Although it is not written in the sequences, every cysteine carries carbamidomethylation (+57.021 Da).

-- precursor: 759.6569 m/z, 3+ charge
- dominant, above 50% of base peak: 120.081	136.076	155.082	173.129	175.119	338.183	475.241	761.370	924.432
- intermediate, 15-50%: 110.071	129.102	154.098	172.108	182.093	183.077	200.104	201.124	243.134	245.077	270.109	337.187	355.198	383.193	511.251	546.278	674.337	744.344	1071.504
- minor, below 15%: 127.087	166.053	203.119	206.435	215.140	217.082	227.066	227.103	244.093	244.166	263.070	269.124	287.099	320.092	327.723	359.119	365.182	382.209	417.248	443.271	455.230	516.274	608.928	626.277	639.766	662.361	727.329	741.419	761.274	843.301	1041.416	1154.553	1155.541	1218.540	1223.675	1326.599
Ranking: {"QASLEDENGDM[Oxidation]FYSQAHYR": "99%"}
Modified residues: oxidation on M11; Mass error: +2.1 ppm; Explained intensity: 74%; From protein: Bile acid-CoA:amino acid N-acyltransferase (BAAT, Q14032); Protein's organism: Homo sapiens
Ion assignments:
  175.119 y1+ +R
  338.183 y2+ +Y
  475.241 y3+ +H
  546.278 y4+ +A
  674.337 y5+ +Q
  761.370 y6+ +S
  924.432 y7+ +Y
  1071.504 y8+ +F
  1218.540 y9+ +M[Oxidation]
  200.104 b2+ +QA
  744.344 y6-NH3+
  182.093 b2-H2O+
  183.077 b2-NH3+
  269.124 b3-H2O+
  270.109 b3-NH3+
  382.209 b4-H2O+
  383.193 b4-NH3+
  511.251 b5-H2O+
  626.277 b6-H2O+
  1041.416 b10-H2O+
  172.108 a2+
  173.129 int SL-CO
  201.124 int SL
  215.140 int LE-CO
  217.082 int ED-CO
  227.066 int ED-H2O
  243.134 int LE
  244.093 int EN
  245.077 int ED
  263.070 int DM[Oxidation]
  287.099 int NGD
  320.092 int GDM[Oxidation]
  359.119 int DEN
  110.071 imm H
  120.081 imm F
  136.076 imm Y

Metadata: The sample is from Homo sapiens. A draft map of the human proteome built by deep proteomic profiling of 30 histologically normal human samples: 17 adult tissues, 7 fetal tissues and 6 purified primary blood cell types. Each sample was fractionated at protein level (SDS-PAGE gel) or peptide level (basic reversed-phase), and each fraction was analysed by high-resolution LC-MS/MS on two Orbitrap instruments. Recorded for this sample: clinical group: histologically normal; time: adult; material: liver; extract: basic reversed-phase peptide fractionation; method: basic reversed-phase fractionation, LTQ Orbitrap Elite; fraction: 01. Fragmented using HCD.